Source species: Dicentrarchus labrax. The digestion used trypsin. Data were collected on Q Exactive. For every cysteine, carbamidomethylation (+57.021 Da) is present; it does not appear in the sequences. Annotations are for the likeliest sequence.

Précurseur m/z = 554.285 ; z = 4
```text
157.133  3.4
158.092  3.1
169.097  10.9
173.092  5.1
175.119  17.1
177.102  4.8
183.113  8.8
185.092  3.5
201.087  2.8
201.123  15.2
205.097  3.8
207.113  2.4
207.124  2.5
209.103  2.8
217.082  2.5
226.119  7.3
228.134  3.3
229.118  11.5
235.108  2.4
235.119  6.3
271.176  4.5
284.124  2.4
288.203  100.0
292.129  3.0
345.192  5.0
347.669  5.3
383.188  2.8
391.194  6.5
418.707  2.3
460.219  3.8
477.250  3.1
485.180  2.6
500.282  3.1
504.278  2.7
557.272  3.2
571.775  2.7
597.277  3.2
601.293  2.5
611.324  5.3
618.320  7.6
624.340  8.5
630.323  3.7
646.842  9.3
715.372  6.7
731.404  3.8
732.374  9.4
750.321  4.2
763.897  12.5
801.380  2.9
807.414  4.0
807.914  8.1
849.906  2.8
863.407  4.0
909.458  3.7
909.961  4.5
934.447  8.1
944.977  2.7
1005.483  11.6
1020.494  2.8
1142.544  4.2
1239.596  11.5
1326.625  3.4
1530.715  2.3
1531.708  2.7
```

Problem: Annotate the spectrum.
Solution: y1 +R 175.119, y2 +I 288.203, y4 +PD 500.282, y10^2 611.324, y11^2 +A 646.842, y12^2 +H 715.372, y12^3 477.250, y13^2 +P 763.897, y14^2 +S 807.414, y16^2 +GF 909.458, y17^2 +A 944.977, y17^3 630.323, b2 +ID 229.118, b6 601.293, y1-NH3 158.092, y2-NH3 271.176, a2 201.123, internal PA 169.097, internal GF-CO 177.102, internal SP 185.092, internal GF 205.097, internal FS-CO 207.113, internal PH-CO 207.124, internal HA 209.103, internal PAG 226.119, internal FS 235.108, internal PH 235.119, internal DPA 284.124, internal GFS 292.129, internal PAGFS 460.219, internal PAGFSP 557.272, y16^2 isotope 909.961

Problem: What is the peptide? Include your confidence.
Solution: {"IDPAGFSPHAAIYSMRPDIR": "confident, 99%"}

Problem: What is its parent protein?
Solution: Adducin 3 (A0A8P4GEP0), residues 208 to 227; number of other genes with the same peptide: 9.

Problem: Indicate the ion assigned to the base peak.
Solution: It is y2 at m/z 288.203: the last 2 residues (IR), charge 1+.

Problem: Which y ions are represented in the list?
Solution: y1, y2, y4, y10, y11, y12, y13, y14, y16 and y17.